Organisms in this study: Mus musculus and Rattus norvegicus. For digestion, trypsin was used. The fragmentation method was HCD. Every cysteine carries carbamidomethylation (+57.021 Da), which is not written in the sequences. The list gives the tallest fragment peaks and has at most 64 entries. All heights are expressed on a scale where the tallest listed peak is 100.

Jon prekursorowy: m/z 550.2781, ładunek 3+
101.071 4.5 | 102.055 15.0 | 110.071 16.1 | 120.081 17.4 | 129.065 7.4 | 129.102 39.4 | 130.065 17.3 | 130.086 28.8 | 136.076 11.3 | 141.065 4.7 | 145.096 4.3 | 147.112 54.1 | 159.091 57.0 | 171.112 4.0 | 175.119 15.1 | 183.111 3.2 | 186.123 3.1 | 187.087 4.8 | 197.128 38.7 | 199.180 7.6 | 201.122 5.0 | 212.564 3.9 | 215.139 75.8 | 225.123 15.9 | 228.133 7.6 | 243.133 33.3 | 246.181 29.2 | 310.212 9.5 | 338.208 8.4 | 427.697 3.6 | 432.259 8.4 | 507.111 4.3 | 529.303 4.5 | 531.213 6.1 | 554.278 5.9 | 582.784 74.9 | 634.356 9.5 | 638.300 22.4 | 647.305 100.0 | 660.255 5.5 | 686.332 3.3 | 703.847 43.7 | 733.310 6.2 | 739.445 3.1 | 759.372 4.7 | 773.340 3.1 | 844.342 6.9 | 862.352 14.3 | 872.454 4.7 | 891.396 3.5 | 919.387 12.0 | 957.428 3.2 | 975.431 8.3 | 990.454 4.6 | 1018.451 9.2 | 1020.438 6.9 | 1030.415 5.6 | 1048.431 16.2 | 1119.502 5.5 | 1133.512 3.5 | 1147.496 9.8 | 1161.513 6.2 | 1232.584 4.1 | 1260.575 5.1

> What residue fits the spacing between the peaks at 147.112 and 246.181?
The interval measures 99.069 and matches valine (V), residue mass 99.068.

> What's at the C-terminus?
K = lysine.

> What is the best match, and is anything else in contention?
ELIEGSRDDTTWVK, firm

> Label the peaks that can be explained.
m/z 102.055: a1
m/z 129.102: y1-18
m/z 130.086: y1-17
m/z 147.112: y1
m/z 159.091: immonium W
m/z 215.139: a2
m/z 225.123: b2-18
m/z 243.133: b2
m/z 246.181: y2
m/z 338.208: b3-18
m/z 432.259: y3
m/z 554.278: y9^2+
m/z 582.784: y10^2+
m/z 634.356: y5
m/z 638.300: y11-18^2+
m/z 647.305: y11^2+
m/z 703.847: y12^2+